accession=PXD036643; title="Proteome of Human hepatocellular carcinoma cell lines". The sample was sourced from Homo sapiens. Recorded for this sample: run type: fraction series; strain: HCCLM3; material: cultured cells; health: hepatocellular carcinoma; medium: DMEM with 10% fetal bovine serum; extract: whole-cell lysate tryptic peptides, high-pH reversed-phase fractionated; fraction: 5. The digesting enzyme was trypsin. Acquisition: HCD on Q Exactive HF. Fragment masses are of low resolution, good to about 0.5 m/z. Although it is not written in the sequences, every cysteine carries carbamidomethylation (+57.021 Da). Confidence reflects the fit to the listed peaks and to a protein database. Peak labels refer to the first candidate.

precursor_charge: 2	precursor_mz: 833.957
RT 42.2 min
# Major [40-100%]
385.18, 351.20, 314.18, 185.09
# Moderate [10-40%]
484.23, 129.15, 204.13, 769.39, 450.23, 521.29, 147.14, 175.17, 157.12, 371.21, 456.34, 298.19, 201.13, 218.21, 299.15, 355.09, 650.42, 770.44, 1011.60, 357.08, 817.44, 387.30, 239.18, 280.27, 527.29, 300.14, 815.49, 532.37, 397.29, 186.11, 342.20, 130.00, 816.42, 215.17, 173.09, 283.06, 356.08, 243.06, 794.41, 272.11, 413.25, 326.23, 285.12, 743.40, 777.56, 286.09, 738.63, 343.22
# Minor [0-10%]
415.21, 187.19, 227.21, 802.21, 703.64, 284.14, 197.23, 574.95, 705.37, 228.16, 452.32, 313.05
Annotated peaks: 147.14 -> y1; 218.21 -> y2; 817.44 -> y8; 1011.60 -> y10; 777.56 -> y15^2+; 215.17 -> b2; 415.21 -> b4; 129.15 -> y1-H2O; 201.13 -> y2-NH3; 314.18 -> y3-NH3; 197.23 -> b2-H2O; 298.19 -> b3-H2O; 397.29 -> b4-H2O; 387.30 -> a4
Peptide: LTTVQIGHDNSGLLAK
Confidence: 0.90
Modifications: none; Intensity explained: 23%; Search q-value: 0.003; Species: Homo sapiens; Precursor neutral mass: 1665.899 Da; Stretches of unproven order: T3-V4, Q5-I6, G7-H8, D9-L14